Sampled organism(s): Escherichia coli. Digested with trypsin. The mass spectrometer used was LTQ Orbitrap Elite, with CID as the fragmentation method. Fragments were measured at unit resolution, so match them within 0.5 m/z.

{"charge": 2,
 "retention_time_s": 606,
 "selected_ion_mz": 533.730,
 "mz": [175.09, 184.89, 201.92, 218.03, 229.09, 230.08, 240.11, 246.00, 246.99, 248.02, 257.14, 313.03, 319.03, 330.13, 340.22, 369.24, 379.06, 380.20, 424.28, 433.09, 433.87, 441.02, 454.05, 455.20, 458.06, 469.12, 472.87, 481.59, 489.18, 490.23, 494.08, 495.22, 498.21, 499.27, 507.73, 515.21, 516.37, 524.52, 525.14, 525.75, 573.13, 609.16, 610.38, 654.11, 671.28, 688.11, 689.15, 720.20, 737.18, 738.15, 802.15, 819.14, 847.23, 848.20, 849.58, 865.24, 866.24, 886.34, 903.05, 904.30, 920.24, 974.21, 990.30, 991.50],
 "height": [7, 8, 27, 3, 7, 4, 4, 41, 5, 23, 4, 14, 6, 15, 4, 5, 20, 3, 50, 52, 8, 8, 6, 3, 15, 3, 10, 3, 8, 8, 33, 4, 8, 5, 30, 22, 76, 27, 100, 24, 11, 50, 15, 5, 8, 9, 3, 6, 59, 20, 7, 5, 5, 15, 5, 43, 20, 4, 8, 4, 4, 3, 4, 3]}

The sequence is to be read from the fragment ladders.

Precursor m/z = 533.730, charge = 2+, neutral mass = 1065.445 Da.

y series, read from the C-terminus, starting from water plus a proton (19.018):
y2 248.02: +229.00 = tentatively D + N, or K/Q + T, order unknown
y3 379.06: +131.04 = M
y4 494.08: +115.02 = D
y5 609.16: +115.08 = D
y6 737.18: +128.02 = K/Q
y7 865.24: +128.06 = K/Q
Last y ion to MH+: 201.21 = tentatively N + S, order unknown

b series, reading in from the N-terminus, initial value a proton (1.007):
b2 201.92: +200.91 = tentatively N + S, order unknown
b3 330.13: +128.21 = K/Q
b4 458.06: +127.93 = K/Q
b5 573.13: +115.07 = D
b6 688.11: +114.98 = D
b7 819.14: +131.03 = M
b8 920.24: +101.10 = T
From the end of the b ladder to the whole peptide (MH+, less water): 128.20 = K/Q

Combined: [200.91](K/Q)(K/Q)DDMT(K/Q). These steps give only the mass of each gap.

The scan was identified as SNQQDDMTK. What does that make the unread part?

SN weighs 201.075, for the gap of 200.91.
Its calculated mass is 1065.440 Da, and the precursor gives 1065.445.

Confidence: confident, 99%
Fragment assignments: 248.02: y2, 379.06: y3, 494.08: y4, 609.16: y5, 737.18: y6, 865.24: y7, 433.09: y7²⁺, 201.92: b2, 330.13: b3, 458.06: b4, 573.13: b5, 688.11: b6, 819.14: b7, 920.24: b8, 720.20: y6-NH3, 847.23: y7-H2O, 848.20: y7-NH3, 184.89: b2-NH3, 313.03: b3-NH3, 441.02: b4-NH3, 802.15: b7-NH3, 525.14: prec-H2O²⁺, 380.20: y3 M+1, 495.22: y4 M+1, 689.15: b6 M+1, 738.15: y6 M+1, 866.24: y7 M+1